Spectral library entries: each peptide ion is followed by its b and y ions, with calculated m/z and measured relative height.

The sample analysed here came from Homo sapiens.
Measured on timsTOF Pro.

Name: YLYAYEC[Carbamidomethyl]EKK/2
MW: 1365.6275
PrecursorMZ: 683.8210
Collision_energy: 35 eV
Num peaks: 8
275.208 479 y2
277.155 638 b2
564.281 311 y4
693.324 638 y5
803.361 479 b6
856.387 999 y6
927.424 806 y7
1090.487 411 y8

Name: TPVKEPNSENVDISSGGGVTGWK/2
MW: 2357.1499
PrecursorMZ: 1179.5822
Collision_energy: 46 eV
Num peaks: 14
390.214 661 y3
426.271 869 b4
491.261 960 y4
555.314 999 b5
647.351 156 y6
766.409 130 b7
848.426 636 y9
853.441 688 b8
935.458 545 y10
982.484 285 b9
1048.542 882 y11
1163.569 545 y12
1262.638 169 y13
1310.622 882 b12

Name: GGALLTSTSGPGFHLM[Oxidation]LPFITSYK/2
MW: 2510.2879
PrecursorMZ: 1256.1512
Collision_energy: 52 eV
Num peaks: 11
299.171 746 b4
310.176 666 y2
397.208 528 y3
412.255 620 b5
498.256 999 y4
513.303 632 b6
611.340 712 y5
701.383 379 b8
855.461 459 y7
942.489 390 b11
968.545 689 y8

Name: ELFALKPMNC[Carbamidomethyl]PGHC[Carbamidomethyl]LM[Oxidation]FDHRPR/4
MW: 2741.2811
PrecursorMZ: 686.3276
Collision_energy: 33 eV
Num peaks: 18
243.134 828 b2
283.169 601 y4^2
390.202 382 b3
461.239 349 b4
565.332 999 y4
574.324 447 b5
624.292 479 y9^2
692.822 544 y10^2
702.419 333 b6
721.332 512 y11^2
748.363 357 b13^2
769.859 349 y12^2
828.378 390 b14^2
849.874 366 y13^2
972.416 820 y15^2
1020.942 779 y16^2
1084.990 211 y17^2
1141.532 593 y18^2

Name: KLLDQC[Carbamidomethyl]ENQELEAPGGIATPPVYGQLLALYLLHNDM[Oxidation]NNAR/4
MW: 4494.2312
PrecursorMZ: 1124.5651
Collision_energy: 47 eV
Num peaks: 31
360.199 200 y3
474.242 63 y4
494.207 673 y8^2
565.269 999 b9^2
598.356 526 b5
621.277 358 y5
629.790 384 b10^2
686.332 279 b11^2
736.304 284 y6
750.854 352 b12^2
786.372 231 b13^2
837.425 284 y14^2
887.429 321 b7
948.462 458 b17^2
983.981 315 b18^2
987.406 63 y8
1001.472 379 b8
1034.504 373 b19^2
1068.039 247 y18^2
1100.490 126 y9
1117.573 152 y19^2
1166.099 221 y20^2
1213.574 105 y10
1214.626 363 y21^2
1258.573 242 b10
1265.150 216 y22^2
1300.668 231 y23^2
1462.758 358 y27^2
1489.722 53 y12
1500.700 63 b12
1571.737 168 b13

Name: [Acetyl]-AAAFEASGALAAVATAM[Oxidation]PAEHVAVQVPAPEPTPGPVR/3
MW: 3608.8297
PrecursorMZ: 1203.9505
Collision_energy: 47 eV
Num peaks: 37
256.129 777 b3
403.198 494 b4
475.259 999 y9^2
525.314 686 y5
532.240 827 b5
559.304 919 y11^2
603.277 838 b6
608.838 585 y12^2
690.309 666 b7
723.415 424 y7
747.331 212 b8
818.368 464 b9
875.984 121 y17^2
931.452 454 b10
949.510 131 y9
1002.489 242 b11
1024.550 908 y20^2
1073.526 494 b12
1084.028 343 b23^2
1098.068 434 y21^2
1117.600 636 y11
1133.562 585 b24^2
1133.586 454 y22^2
1172.595 414 b13
1184.110 474 y23^2
1197.592 484 b25^2
1216.668 101 y12
1219.628 928 y24^2
1269.163 494 y25^2
1304.681 434 y26^2
1340.200 424 y27^2
1396.742 504 y28^2
1432.260 111 y29^2
1460.771 474 y30^2
1504.287 394 y31^2
1539.806 525 y32^2
1677.861 474 y34^2

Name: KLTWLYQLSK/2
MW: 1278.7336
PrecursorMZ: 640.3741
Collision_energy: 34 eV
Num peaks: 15
234.145 485 y2
242.186 478 b2
343.234 340 b3
347.229 999 y3
475.287 558 y4
529.313 384 b4
638.351 615 y5
642.397 775 b5
751.435 470 y6
805.461 449 b6
933.519 87 b7
937.514 398 y7
1038.562 811 y8
1046.603 275 b8
1151.646 398 y9